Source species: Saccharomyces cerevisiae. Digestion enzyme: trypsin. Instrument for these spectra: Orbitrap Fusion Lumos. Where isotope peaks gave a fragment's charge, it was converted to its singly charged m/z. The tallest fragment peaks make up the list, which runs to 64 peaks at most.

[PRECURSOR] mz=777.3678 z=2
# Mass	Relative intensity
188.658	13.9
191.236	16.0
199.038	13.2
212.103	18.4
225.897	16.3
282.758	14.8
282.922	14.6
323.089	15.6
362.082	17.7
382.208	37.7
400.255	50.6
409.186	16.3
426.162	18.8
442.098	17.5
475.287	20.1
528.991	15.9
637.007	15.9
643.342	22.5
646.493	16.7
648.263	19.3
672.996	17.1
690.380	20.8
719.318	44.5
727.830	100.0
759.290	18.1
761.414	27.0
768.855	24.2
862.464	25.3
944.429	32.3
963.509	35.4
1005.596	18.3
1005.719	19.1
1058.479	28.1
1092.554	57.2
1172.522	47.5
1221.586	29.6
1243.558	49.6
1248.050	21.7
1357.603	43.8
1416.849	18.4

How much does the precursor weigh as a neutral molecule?
1552.721 Da, found by subtracting 1.00728 from the m/z and multiplying the difference by 2.

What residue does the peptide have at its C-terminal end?
Lysine [K].

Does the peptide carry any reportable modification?
No modification to report.

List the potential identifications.
VPNANNGDENEGPVK - good

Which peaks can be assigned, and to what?
400.255	y4
643.342	y6
944.429	y9
1058.479	y10
1172.522	y11
1243.558	y12
1357.603	y13
727.830	y14^2
382.208	b4
719.318	y14-NH3^2
768.855	precursor-NH3^2
212.103	internal PN
Likely co-fragmented peptide: SGSTEETTANTGTIGK/2 at m/z 777.37, with y5 475.287, y7 690.380, y8 761.414, y9 862.464, y10 963.509, y11 1092.554